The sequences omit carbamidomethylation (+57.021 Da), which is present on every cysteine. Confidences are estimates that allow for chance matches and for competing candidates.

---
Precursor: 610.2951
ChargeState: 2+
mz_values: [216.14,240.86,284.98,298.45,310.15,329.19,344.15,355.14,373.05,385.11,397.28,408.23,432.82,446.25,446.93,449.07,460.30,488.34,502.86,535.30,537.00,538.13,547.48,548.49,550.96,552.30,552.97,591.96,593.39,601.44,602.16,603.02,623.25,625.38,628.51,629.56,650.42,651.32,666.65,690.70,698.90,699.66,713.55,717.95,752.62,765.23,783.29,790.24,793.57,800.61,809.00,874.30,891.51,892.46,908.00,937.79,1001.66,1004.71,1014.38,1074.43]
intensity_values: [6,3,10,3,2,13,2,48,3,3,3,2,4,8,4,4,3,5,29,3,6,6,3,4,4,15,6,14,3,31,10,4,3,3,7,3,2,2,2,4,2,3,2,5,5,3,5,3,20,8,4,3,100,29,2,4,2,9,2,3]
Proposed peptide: TNLPGNAS[Phospho]PLR (0.99)
Molecular formula: C48H83N16O19P
Explained intensity: 57%
Bonds covered: 4 of 10
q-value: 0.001
Peak labels: 216.14 b2, 329.19 b3, 397.28 y8-H3PO4^2+, 408.23 b4-H2O, 446.25 y8^2+, 502.86 y9^2+, 535.30 y4-NH3, 552.30 y4, 601.44 p-H2O^2+, 602.16 p-NH3^2+, 623.25 y5, 650.42 b7-H2O, 651.32 b7-NH3, 793.57 y8-H3PO4, 891.51 y8, 892.46 y8 iso1, 1004.71 y9

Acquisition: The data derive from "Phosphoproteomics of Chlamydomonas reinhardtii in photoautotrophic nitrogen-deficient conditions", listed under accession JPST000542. Experimental condition: organism: Chlamydomonas reinhardtii; material: cells; genotype: wild type; medium: photoautotrophic, nitrogen-deficient, air with 5% CO2. Cleavage enzyme: trypsin. The mass spectrometer was LTQ Orbitrap. Fragments were measured at unit resolution, so match them within 0.5 m/z.